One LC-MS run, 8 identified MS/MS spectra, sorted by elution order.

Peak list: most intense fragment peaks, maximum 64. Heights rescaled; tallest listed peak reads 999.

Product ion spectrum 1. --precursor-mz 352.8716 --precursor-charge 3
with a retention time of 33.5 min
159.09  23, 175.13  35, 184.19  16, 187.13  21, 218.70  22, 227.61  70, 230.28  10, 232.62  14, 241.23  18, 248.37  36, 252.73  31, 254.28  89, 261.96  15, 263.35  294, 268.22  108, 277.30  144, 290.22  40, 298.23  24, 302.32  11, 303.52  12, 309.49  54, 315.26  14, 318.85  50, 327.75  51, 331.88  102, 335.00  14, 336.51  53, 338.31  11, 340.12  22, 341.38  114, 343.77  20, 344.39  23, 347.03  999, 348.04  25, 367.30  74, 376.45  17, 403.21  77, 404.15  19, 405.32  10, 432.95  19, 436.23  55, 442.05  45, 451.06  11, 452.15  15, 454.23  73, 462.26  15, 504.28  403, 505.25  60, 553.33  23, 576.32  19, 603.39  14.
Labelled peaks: 347.03: p-H2O+++; 504.28: y4; 277.30: b3++; 268.22: b3-H2O++; 403.21: y3; 367.30: b1; 454.23: b2; 227.61: b2++; 505.25: y4 iso1; 436.23: b2-H2O; 327.75: b4++; 290.22: y2; 175.13: y1; 252.73: y4++; 553.33: b3; 404.15: y3 iso1
What it could be:
1) (+229.16)-HSVTIDR | 99%
Precursor mass error: +0.3 ppm
Stretches of unproven order: none

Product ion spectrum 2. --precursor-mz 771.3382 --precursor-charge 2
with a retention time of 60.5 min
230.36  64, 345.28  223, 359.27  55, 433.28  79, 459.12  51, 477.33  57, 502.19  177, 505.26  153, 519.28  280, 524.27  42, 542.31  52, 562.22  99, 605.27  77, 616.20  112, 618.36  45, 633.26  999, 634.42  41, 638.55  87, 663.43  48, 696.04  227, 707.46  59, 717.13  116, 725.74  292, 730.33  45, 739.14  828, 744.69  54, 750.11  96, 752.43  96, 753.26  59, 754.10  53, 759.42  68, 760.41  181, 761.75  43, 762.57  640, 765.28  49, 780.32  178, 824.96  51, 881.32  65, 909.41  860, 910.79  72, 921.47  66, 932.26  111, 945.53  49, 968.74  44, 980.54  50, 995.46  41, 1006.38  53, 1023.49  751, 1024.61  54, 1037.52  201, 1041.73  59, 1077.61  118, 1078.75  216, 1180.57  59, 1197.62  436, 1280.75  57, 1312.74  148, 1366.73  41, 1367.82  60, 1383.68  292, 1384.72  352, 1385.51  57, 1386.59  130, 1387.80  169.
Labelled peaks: 633.26: y5 or b4; 909.41: y7; 1023.49: b7; 762.57: p-H2O++; 1197.62: y10; 519.28: y4; 345.28: b1; 1037.52: y9; 780.32: b5; 502.19: y4-NH3; 505.26: b2; 616.20: y5-NH3; 562.22: b3; 752.43: a5; 605.27: a4; 1180.57: y10-NH3; 477.33: a2; 1024.61: b7 iso1; 1006.38: b7-NH3; 980.54: y8; 995.46: a7
What it could be:
1) (+229.16)-DC(+57.02)GAFENPC(+57.02)SR | 99%
Precursor mass error: +1.1 ppm
Stretches of unproven order: E6-N7, P8-R11

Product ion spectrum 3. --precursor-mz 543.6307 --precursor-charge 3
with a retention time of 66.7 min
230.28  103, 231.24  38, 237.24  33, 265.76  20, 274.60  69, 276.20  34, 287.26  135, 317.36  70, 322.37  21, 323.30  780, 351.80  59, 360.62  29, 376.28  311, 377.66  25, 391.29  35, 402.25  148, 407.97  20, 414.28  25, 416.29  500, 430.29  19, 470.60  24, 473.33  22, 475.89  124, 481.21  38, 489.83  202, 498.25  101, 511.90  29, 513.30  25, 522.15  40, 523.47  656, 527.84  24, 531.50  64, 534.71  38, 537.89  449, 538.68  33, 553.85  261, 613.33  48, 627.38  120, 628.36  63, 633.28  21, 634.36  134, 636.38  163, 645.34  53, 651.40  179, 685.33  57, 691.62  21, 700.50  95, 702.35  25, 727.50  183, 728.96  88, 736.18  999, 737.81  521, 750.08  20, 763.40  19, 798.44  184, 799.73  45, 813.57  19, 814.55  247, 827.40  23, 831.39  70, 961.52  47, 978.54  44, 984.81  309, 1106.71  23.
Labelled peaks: 323.30: b4++; 523.47: y2; 416.29: b6++; 537.89: p-H2O+++; 376.28: y1; 984.81: y6; 553.85: b8++; 489.83: b7++; 798.44: y4; 651.40: y3; 634.36: y3-NH3; 627.38: b9++ or b4-H2O; 317.36: b1; 831.39: b6; 351.80: b5++; 645.34: b4; 978.54: b7; 237.24: b2++; 702.35: b5; 513.30: b3-NH3; 1106.71: b8; 473.33: b2; 265.76: b3++
What it could be:
1) (+229.16)-SRGDGEFQFK(+229.16) | 99%
Precursor mass error: -1.3 ppm
Stretches of unproven order: none

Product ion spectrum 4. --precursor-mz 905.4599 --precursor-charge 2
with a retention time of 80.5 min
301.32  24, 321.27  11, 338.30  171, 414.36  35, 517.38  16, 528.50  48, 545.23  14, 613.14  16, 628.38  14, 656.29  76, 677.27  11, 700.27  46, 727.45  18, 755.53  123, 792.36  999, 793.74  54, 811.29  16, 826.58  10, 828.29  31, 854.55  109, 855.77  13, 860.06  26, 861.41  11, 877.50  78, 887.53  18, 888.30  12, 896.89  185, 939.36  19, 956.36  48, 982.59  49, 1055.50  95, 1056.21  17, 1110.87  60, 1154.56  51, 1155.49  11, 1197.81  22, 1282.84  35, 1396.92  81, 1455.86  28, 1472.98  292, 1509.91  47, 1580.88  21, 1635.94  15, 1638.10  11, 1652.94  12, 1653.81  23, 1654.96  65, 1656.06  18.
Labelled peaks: 1472.98: b11; 338.30: y2; 755.53: b5; 854.55: b6; 1055.50: y8; 1396.92: y11; 656.29: b4; 1110.87: b8; 1154.56: y9; 982.59: b7; 956.36: y7; 1509.91: y12; 700.27: y5; 414.36: b2; 1282.84: y10; 828.29: y6; 1455.86: b11-NH3; 301.32: b1; 1197.81: b9; 1635.94: b12; 1155.49: y9 iso1
What it could be:
1) (+229.16)-ALNQVVQQSC(+57.02)DYR | 99%
Precursor mass error: +0.6 ppm
Stretches of unproven order: C10-D11

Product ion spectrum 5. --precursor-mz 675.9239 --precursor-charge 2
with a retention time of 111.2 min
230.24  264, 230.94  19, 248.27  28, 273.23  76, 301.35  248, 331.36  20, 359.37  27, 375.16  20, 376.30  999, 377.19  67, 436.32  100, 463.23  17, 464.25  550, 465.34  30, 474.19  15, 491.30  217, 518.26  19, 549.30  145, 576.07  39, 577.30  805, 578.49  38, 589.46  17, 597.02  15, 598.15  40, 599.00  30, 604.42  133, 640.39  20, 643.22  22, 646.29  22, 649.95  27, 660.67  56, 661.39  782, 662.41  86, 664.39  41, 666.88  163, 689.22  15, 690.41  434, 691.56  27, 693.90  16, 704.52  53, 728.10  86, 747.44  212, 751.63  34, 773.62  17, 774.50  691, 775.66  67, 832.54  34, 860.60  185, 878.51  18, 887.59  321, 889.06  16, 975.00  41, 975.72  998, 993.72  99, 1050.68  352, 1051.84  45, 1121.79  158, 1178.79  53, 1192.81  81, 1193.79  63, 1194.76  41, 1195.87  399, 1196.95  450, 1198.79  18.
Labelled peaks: 376.30: y1; 975.72: b7; 577.30: b3; 661.39: y4; 774.50: y5; 464.25: b2; 690.41: b4; 1050.68: y7; 887.59: y6; 301.35: b1; 491.30: y2; 747.44: b5; 860.60: b6; 666.88: p-H2O++; 549.30: a3; 604.42: y3; 436.32: a2; 662.41: y4 iso1; 273.23: a1; 377.19: y1 iso1; 775.66: y5 iso1; 1051.84: y7 iso1; 578.49: b3 iso1; 832.54: a6; 465.34: b2 iso1; 359.37: y1-NH3; 691.56: b4 iso1; 331.36: y4++
What it could be:
1) (+229.16)-AYILGLDK(+229.16) | 99%
Precursor mass error: +0.6 ppm
Stretches of unproven order: none

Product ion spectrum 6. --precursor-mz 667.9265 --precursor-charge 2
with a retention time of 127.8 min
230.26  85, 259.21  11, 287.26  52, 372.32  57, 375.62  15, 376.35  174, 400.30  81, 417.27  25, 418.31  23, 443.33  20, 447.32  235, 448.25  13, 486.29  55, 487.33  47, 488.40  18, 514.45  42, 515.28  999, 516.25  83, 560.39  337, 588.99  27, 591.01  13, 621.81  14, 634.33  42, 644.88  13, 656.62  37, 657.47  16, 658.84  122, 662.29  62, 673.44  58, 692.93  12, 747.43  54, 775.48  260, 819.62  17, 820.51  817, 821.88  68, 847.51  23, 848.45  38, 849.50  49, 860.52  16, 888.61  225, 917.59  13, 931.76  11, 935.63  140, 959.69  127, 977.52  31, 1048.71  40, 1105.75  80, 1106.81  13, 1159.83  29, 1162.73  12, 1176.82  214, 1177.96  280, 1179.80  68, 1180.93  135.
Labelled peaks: 515.28: b3; 820.51: y5; 560.39: y3; 775.48: b5; 447.32: y2; 888.61: b6; 376.35: y1; 935.63: y6; 959.69: b7; 658.84: p-H2O++; 516.25: b3 iso1; 400.30: b2; 662.29: b4; 673.44: y4; 372.32: a2; 747.43: a5; 287.26: b1; 634.33: a4; 1048.71: y7; 656.62: y4-NH3; 657.47: y4-NH3 iso1; 917.59: y6-H2O; 448.25: y2 iso1; 259.21: a1
What it could be:
1) (+229.16)-GLDFILAK(+229.16) | 99%
Precursor mass error: +0.7 ppm
Stretches of unproven order: none

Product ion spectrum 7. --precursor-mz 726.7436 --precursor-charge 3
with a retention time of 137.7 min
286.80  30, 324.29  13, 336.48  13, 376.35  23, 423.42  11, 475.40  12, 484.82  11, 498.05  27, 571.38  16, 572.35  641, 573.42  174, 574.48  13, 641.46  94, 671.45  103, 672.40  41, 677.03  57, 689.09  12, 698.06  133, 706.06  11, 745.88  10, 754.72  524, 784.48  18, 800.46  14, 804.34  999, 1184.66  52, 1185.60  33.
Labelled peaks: 804.34: b12++; 572.35: y3; 754.72: b11++; 573.42: y3 iso1; 698.06: b10++; 671.45: y4; 641.46: b9++; 1184.66: b8; 672.40: y4 iso1; 1185.60: b8 iso1; 286.80: y3++; 498.05: y7++; 376.35: y1; 475.40: y2
What it could be:
1) (+229.16)-VYTDMETDPLLVPVK(+229.16) | 90%
Precursor mass error: +1.4 ppm
Stretches of unproven order: V1-D8

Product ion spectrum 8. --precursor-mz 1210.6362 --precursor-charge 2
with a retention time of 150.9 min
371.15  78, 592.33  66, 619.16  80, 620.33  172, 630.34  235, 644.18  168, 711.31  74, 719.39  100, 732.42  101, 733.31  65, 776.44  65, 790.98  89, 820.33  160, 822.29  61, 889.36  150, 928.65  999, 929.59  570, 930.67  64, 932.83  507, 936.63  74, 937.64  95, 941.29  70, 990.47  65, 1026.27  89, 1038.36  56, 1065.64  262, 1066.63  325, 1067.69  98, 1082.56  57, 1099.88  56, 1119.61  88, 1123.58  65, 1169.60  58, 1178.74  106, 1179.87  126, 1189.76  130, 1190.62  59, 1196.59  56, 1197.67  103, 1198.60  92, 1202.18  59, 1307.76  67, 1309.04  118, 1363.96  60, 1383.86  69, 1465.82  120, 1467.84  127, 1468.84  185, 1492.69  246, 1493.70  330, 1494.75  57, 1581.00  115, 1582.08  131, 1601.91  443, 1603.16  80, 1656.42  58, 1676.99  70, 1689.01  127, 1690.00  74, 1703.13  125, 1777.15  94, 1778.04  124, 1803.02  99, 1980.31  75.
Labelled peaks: 928.65: y8; 929.59: y8 iso1; 932.83: y16++; 1065.64: y9; 1492.69: b14; 644.18: b7; 889.36: y15++; 1582.08: y13 iso1; 1467.84: y12; 1689.01: b16; 1778.04: y15 iso1; 1581.00: y13; 1178.74: y10; 732.42: y6; 1777.15: y15; 790.98: y13++; 619.16: y5; 1690.00: b16 iso1; 1307.76: y11; 1123.58: b21++; 822.29: b9-H2O
What it could be:
1) (+42.01)-SGAIADSPVLC(+57.02)ELHPVIFTPVR | 99%
Precursor mass error: +0.4 ppm
Stretches of unproven order: S1-D6, P8-V9, P15-V16, F18-V21

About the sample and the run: Organism of origin: Paratrimastix pyriformis. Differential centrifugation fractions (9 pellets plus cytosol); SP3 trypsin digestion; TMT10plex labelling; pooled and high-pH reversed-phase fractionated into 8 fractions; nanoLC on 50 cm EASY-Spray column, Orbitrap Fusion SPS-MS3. Experimental condition: material: cells; tmt channels: differential centrifugation subcellular fractions (LOPIT). Digestion: trypsin. Acquisition details: instrument Orbitrap Fusion, fragmentation CID. The fragment scans are low resolution (about ±0.5 m/z).